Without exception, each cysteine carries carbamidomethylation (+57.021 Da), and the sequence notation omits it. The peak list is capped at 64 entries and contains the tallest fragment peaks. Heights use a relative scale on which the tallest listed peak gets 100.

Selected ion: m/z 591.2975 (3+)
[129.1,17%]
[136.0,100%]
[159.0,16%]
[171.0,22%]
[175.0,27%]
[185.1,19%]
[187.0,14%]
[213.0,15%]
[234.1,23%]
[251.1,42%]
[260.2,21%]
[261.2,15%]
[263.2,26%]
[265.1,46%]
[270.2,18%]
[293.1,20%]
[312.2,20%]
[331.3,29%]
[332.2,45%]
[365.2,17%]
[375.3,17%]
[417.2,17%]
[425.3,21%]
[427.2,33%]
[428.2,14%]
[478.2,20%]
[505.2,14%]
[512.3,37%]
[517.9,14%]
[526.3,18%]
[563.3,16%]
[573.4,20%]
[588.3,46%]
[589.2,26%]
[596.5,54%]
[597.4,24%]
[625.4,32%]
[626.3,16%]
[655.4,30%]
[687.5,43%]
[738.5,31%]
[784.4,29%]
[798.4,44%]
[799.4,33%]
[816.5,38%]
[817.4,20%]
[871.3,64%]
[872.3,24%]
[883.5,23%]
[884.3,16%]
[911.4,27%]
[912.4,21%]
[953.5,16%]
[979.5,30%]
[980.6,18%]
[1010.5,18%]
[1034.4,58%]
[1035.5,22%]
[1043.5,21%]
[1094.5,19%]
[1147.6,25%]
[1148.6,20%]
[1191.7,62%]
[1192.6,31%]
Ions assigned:
175.0 y1
427.2 y3
526.3 y4
655.4 y5
784.4 y6
871.3 y7
1034.4 y8
517.9 y8(2+)
1147.6 y9
251.1 b2
365.2 b3
512.3 b4
625.4 b5
738.5 b6
883.5 b7-H2O
136.0 Y immonium
626.3 b5 isotope
872.3 y7 isotope
884.3 b7-H2O isotope
1035.5 y8 isotope
1148.6 y9 isotope
Best match: LHNFIIYSEEVHDR, 99%
PTMs: none | Elemental formula: C80H118N22O24 | Theoretical neutral mass: 1770.8689 Da | Precursor error: +1.0 ppm | Matched intensity: 38%

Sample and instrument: Sample source (organism): Arabidopsis thaliana. Sample details: treatment: CLE45 peptide; material: roots; dose: 20 nM; time: 3 h treatment; extract: anti-GFP immunoprecipitate, gel lane 15-250 kDa. Protease: trypsin. Instrument for these spectra: Orbitrap Fusion. MS2 resolution: low (0.5 m/z tolerance).